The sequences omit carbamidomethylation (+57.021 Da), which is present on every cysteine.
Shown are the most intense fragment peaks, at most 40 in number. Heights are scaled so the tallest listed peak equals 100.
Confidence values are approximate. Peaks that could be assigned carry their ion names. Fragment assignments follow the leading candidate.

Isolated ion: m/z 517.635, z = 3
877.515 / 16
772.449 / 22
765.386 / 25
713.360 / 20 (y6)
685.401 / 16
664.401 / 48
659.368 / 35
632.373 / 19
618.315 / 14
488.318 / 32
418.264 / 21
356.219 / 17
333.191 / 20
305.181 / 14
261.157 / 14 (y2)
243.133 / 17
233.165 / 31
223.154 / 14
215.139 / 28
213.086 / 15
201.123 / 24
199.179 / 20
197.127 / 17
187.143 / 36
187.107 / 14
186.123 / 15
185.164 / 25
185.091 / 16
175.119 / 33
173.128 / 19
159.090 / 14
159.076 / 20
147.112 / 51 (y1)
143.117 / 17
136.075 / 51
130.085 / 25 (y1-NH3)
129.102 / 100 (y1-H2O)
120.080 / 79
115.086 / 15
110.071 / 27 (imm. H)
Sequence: KLIELIQTHDVNK
How sure: fairly confident, 90%
Modified residues: none
Matched intensity: 22%
Bond coverage: 3 of 12
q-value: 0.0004

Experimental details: Sample conditions: organism: bacterioplankton community (unclassified bacteria); material: seawater, 0.2-3 µm filter fraction (free-living bacteria); setting: coastal North Sea, 1 m depth, spring phytoplankton bloom; time: sampling day 7; time of day: 9 pm (late); fraction: gel slice 19. Digestion protease: trypsin. MS instrument: Q Exactive | fragmentation: HCD.